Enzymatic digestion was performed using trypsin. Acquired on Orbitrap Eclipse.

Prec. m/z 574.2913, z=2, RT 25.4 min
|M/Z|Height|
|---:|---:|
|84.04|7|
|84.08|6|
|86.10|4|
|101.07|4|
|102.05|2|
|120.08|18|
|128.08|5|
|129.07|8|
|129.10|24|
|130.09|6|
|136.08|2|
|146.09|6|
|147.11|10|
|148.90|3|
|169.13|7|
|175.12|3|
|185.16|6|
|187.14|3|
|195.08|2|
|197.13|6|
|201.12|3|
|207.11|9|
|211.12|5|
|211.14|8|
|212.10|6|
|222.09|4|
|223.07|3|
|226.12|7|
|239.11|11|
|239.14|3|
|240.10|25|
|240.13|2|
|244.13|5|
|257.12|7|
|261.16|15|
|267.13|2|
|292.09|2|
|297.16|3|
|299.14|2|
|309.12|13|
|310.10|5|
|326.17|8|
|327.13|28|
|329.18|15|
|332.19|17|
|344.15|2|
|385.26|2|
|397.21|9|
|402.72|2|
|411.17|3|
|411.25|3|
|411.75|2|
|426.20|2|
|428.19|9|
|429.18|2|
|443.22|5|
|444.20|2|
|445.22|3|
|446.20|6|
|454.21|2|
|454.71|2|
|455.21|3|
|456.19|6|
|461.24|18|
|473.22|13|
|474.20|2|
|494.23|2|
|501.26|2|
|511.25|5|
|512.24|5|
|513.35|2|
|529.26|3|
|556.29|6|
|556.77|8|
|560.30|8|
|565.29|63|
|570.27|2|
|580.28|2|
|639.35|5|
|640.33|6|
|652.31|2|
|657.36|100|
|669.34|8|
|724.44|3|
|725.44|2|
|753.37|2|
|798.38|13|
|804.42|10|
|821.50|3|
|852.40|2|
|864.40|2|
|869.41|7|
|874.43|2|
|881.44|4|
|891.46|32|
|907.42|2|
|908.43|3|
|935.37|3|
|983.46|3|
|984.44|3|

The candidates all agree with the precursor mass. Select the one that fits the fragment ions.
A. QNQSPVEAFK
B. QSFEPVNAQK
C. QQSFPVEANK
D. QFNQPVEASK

C, QQSFPVEANK. The matched b and y ions number 1 for A, 1 for B, 12 for C and 1 for D.

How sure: almost certain, 99%
Fragment matches: [(84.04, "E-H2O immonium"), (84.08, "K-NH3 immonium"), (101.07, "a1"), (102.05, "E immonium"), (120.08, "F immonium"), (129.10, "y1-H2O"), (130.09, "y1-NH3"), (147.11, "y1"), (169.13, "internal PV-CO"), (197.13, "internal PV"), (239.11, "b2-H2O"), (240.10, "b2-NH3"), (244.13, "y2-NH3"), (257.12, "b2"), (261.16, "y2"), (326.17, "internal PVE"), (327.13, "b3-NH3"), (329.18, "y6++"), (332.19, "y3"), (344.15, "b3"), (397.21, "internal PVEA"), (402.72, "y7++"), (443.22, "y4-H2O"), (444.20, "y4-NH3"), (461.24, "y4"), (473.22, "b4-H2O"), (474.20, "b4-NH3"), (501.26, "y9-H2O++"), (511.25, "internal PVEAN"), (560.30, "y5"), (565.29, "precursor-H2O++"), (570.27, "b5-H2O"), (639.35, "y6-H2O"), (640.33, "y6-NH3"), (657.36, "y6"), (669.34, "b6-H2O"), (798.38, "b7-H2O"), (804.42, "y7"), (869.41, "b8-H2O"), (874.43, "y8-NH3"), (891.46, "y8"), (983.46, "b9-H2O"), (984.44, "b9-NH3")]